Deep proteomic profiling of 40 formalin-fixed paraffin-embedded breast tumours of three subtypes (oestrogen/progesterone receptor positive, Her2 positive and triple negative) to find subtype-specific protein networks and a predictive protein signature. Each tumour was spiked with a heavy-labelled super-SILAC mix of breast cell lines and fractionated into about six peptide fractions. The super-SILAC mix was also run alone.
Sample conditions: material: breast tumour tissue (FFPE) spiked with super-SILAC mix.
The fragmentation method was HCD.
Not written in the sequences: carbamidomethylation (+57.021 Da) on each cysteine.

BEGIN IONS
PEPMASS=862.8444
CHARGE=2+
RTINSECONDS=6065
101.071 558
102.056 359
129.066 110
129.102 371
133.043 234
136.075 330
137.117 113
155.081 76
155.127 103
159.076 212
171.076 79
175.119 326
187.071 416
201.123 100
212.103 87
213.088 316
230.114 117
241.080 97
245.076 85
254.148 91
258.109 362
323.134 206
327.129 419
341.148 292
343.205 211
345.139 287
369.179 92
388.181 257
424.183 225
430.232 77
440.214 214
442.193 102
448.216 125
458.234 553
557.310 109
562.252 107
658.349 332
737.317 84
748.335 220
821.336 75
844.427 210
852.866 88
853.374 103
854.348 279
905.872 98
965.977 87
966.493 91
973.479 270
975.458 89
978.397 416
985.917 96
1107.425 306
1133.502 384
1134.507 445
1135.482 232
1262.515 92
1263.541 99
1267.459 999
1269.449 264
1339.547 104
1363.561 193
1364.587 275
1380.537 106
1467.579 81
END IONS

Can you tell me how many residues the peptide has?
15 residues in total.

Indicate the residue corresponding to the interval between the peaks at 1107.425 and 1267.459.
Observed 160.034, residue mass 160.031, matched to cysteine (C) with carbamidomethylation.

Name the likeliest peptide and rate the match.
1. GEASICEDDWNSGER - 99%

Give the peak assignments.
102.056 (imm(E)), 133.043 (imm(C(cam))), 159.076 (a2), 175.119 (y1), 187.071 (b2), 230.114 (a3), 258.109 (b3), 327.129 (b4-H2O), 345.139 (b4), 440.214 (b5-H2O), 448.216 (y4), 562.252 (y5), 748.335 (y6), 854.348 (parent-NH3++), 978.397 (y8), 1107.425 (y9), 1267.459 (y10), 1380.537 (y11), 1467.579 (y12)

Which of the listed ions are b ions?
b2, b3 and b4.

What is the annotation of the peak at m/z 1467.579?
The ion y12 accounts for m/z 1467.579: the last 12 residues (SICEDDWNSGER), charge 1+.

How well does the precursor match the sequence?
Expected m/z 862.8445; deviation -0.1 ppm.